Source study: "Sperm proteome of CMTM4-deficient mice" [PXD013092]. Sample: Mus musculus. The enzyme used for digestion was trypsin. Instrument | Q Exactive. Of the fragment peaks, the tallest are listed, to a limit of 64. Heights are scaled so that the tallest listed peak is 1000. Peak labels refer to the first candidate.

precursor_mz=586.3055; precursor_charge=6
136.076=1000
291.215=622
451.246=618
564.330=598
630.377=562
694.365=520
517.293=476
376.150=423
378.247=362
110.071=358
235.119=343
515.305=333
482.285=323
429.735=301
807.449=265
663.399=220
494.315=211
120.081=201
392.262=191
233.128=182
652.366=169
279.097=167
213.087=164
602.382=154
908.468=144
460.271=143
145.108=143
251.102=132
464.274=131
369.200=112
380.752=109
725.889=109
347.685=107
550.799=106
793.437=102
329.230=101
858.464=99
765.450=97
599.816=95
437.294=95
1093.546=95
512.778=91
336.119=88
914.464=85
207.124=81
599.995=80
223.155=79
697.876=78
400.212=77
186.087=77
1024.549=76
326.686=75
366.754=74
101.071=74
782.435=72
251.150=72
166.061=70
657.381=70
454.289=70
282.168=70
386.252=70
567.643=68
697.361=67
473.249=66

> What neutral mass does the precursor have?
From (m/z − 1.00728) × 6 we get 3511.789 Da.

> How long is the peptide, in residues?
It contains 28 residues.

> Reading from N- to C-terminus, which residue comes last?
Lysine, written K.

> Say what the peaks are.
291.215: y1 +K[+144.1021] | 378.247: y2 +S | 515.305: y3 +H | 652.366: y4 +H | 326.686: y4++ | 765.450: y5 +L | 1024.549: y7 +MQ | 512.778: y7++ | 725.889: y11++ | 782.435: y12++ +I | 567.643: y13+++ +H | 599.995: y14+++ +P | 282.168: b1 +[+144.1021]-H | 369.200: b2 +S | 482.285: b3 +L | 694.365: b5 +PD | 347.685: b5++ | 807.449: b6 +L | 464.274: b3-H2O | 454.289: a3 | 186.087: int NA | 207.124: int PH-CO | 213.087: int PD | 223.155: int HI-CO | 235.119: int PH | 251.102: int YD-CO | 251.150: int HI | 279.097: int YD | 336.119: int DYG | 376.150: int PYD | 101.071: immonium Q | 110.071: immonium H | 136.076: immonium Y | 145.108: whole tag

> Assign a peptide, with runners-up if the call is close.
[+144.1021]-HSLPDLPYDYGALEPHINAQIMQLHHSK[+144.1021], 99%

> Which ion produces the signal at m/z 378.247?
The peak at m/z 378.247 is assigned to y2, which represents the last 2 residues (SK), charge 1+.

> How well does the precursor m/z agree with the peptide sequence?
A theoretical m/z of 586.3058 puts the error at -0.6 ppm.

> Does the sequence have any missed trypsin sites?
There are none.

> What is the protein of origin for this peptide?
Superoxide dismutase [Mn], mitochondrial (Sod2, P09671), residues 26 to 53.